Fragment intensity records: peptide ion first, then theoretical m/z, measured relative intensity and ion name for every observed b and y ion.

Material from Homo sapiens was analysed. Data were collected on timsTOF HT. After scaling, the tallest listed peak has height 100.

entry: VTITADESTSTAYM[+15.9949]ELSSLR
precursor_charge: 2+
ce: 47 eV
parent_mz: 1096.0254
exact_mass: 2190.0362
masses: [375.24, 415.26, 462.27, 486.29, 601.32, 704.39, 730.36, 851.43, 1005.47, 1014.49, 1085.53, 1177.56, 1186.58, 1273.61, 1374.66, 1461.69, 1590.73]
heights: [100, 56, 30, 41, 50, 29, 57, 76, 62, 72, 62, 38, 26, 20, 58, 55, 33]
ion: ["y3+", "b4+", "y4+", "b5+", "b6+", "y6+", "b7+", "y7+", "b10+", "y8+", "y9+", "b12+", "y10+", "y11+", "y12+", "y13+", "y14+"]

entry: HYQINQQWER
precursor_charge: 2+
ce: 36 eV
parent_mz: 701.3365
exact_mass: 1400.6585
masses: [301.13, 304.16, 429.19, 490.24, 542.27, 618.30, 656.32, 746.36, 784.37, 860.40, 912.43, 973.48, 1098.51, 1101.54, 1227.55, 1264.61]
heights: [100, 13, 35, 21, 37, 27, 42, 29, 25, 38, 13, 67, 18, 96, 14, 59]
ion: ["b2+", "y2+", "b3+", "y3+", "b4+", "y4+", "b5+", "y5+", "b6+", "y6+", "b7+", "y7+", "b8+", "y8+", "b9+", "y9+"]

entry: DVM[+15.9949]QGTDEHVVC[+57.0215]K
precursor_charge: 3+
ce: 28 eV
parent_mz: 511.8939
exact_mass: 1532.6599
masses: [307.14, 321.67, 362.14, 406.21, 443.71, 490.20, 494.23, 505.28, 522.74, 586.77, 642.34, 660.29, 771.38, 886.41, 987.46, 1044.48]
heights: [74, 36, 66, 48, 67, 24, 77, 50, 68, 62, 85, 100, 42, 26, 26, 24]
ion: ["y2+", "y5++", "b3+", "y3+", "y7++", "b4+", "y8++", "y4+", "y9++", "y10++", "y5+", "y11++", "y6+", "y7+", "y8+", "y9+"]

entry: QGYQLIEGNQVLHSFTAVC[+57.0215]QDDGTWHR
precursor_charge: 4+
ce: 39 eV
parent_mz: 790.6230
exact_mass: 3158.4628
masses: [477.21, 498.26, 771.35, 886.38, 1174.47, 1229.05, 1230.61, 1285.60]
heights: [100, 45, 95, 63, 52, 74, 60, 59]
ion: ["b4+", "y3+", "y6+", "y7+", "y9+", "y21++", "b11+", "y22++"]

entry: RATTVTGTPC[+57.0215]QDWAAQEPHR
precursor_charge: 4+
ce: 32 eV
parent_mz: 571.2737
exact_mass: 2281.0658
masses: [409.23, 430.24, 523.26, 529.31, 538.27, 619.29, 630.36, 666.33, 687.38, 737.37, 747.83, 773.36, 788.43, 808.41, 977.45, 994.49, 1109.51, 1237.57, 1397.60]
heights: [44, 60, 72, 36, 58, 100, 29, 33, 28, 50, 97, 28, 31, 38, 68, 37, 35, 54, 34]
ion: ["y3+", "b4+", "b10++", "b5+", "y4+", "y10++", "b6+", "y5+", "b7+", "y6+", "y12++", "b14++", "b8+", "y7+", "y17++", "y8+", "y9+", "y10+", "y11+"]

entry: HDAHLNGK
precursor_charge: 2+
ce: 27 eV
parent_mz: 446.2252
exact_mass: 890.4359
masses: [318.18, 324.13, 431.26, 461.19, 568.32, 574.27, 639.36, 688.32, 745.34, 754.38]
heights: [100, 42, 40, 78, 42, 36, 44, 35, 86, 42]
ion: ["y3+", "b3+", "y4+", "b4+", "y5+", "b5+", "y6+", "b6+", "b7+", "y7+"]

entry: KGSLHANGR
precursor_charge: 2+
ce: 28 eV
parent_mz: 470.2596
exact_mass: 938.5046
masses: [273.16, 346.18, 417.22, 523.30, 554.28, 594.34, 667.36, 754.40, 811.42]
heights: [100, 39, 75, 69, 56, 68, 46, 38, 54]
ion: ["b3+", "y3+", "y4+", "b5+", "y5+", "b6+", "y6+", "y7+", "y8+"]

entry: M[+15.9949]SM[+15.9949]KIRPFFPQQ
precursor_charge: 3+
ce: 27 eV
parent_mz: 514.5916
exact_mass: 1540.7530
masses: [372.19, 382.11, 510.21, 512.26, 585.79, 623.29, 634.32, 698.35, 1023.51, 1170.58]
heights: [37, 67, 39, 100, 97, 39, 69, 81, 28, 19]
ion: ["y3+", "b3+", "b4+", "b8++", "b9++", "b5+", "b10++", "b11++", "b8+", "b9+"]

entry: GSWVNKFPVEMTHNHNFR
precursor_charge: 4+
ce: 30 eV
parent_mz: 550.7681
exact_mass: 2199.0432
masses: [331.14, 412.70, 436.23, 463.22, 528.74, 573.29, 593.26, 642.80, 672.35, 687.33, 691.33, 764.86, 819.41, 824.39, 828.91, 885.93, 925.44, 1056.48, 1381.64]
heights: [63, 55, 48, 48, 58, 24, 69, 22, 20, 52, 100, 35, 22, 22, 22, 36, 35, 17, 46]
ion: ["b3+", "y6++", "y3+", "y7++", "y8++", "y4+", "y9++", "y10++", "b6+", "y5+", "y11++", "y12++", "b7+", "y6+", "y13++", "y14++", "y7+", "y8+", "y11+"]

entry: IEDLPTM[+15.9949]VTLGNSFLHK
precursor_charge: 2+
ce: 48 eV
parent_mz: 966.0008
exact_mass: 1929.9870
masses: [358.16, 397.26, 471.24, 802.42, 915.50, 1016.55, 1115.62, 1186.60, 1363.70]
heights: [100, 61, 54, 74, 65, 55, 77, 88, 28]
ion: ["b3+", "y3+", "b4+", "y7+", "y8+", "y9+", "y10+", "b11+", "y12+"]

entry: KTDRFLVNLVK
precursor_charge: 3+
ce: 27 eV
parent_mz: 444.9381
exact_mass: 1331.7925
masses: [246.18, 251.14, 359.27, 430.75, 473.31, 487.77, 494.82, 572.38, 602.86, 974.54, 1087.63]
heights: [28, 100, 49, 53, 31, 68, 42, 47, 47, 36, 35]
ion: ["y2+", "b4++", "y3+", "b7++", "y4+", "b8++", "y8++", "y5+", "y10++", "b8+", "b9+"]

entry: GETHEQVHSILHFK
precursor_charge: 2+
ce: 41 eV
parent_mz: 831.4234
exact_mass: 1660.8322
masses: [294.18, 425.18, 431.24, 544.32, 554.22, 682.28, 744.44, 781.35, 881.50, 918.41, 980.57, 1108.63, 1118.52, 1231.61, 1237.67]
heights: [66, 47, 67, 34, 28, 88, 66, 86, 62, 52, 49, 97, 100, 36, 51]
ion: ["y2+", "b4+", "y3+", "y4+", "b5+", "b6+", "y6+", "b7+", "y7+", "b8+", "y8+", "y9+", "b10+", "b11+", "y10+"]

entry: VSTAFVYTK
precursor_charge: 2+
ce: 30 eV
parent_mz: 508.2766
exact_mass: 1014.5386
masses: [248.16, 359.19, 411.22, 506.26, 510.29, 657.36, 728.40, 829.45, 869.44, 916.48]
heights: [16, 15, 47, 12, 34, 100, 62, 46, 6, 36]
ion: ["y2+", "b4+", "y3+", "b5+", "y4+", "y5+", "y6+", "y7+", "b8+", "y8+"]